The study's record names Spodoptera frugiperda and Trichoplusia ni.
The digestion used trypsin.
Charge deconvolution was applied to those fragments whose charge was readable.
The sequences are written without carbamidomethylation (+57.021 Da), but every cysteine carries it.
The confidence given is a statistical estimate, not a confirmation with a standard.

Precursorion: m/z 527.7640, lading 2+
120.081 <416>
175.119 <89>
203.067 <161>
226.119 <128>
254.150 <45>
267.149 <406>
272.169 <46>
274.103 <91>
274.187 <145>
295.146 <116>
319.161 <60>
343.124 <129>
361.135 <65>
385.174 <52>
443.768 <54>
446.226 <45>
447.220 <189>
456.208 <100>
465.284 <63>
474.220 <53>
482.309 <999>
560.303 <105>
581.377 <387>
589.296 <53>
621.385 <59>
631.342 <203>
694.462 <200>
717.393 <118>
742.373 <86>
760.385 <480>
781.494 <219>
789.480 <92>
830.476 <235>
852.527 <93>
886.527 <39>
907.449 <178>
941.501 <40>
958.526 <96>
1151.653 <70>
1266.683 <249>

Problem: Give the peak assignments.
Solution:
319.161  y3
447.220  y5
560.303  y6
631.342  y7
760.385  y8
907.449  y9
295.146  b2
742.373  y8-H2O
267.149  a2
120.081  imm(F)

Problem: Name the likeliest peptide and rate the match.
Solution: FFEALGAGDK
Match confidence: almost certain

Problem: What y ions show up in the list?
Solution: y3, y5, y6, y7, y8 and y9.

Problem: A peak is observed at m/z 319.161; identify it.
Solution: m/z 319.161 is assigned as y3, that is, the last 3 residues (GDK), charge 1+.

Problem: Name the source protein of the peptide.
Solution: Gelsolin-like isoform X1 (LOC113509025, A0A7E5X4C7, Trichoplusia ni), residues 222 to 231.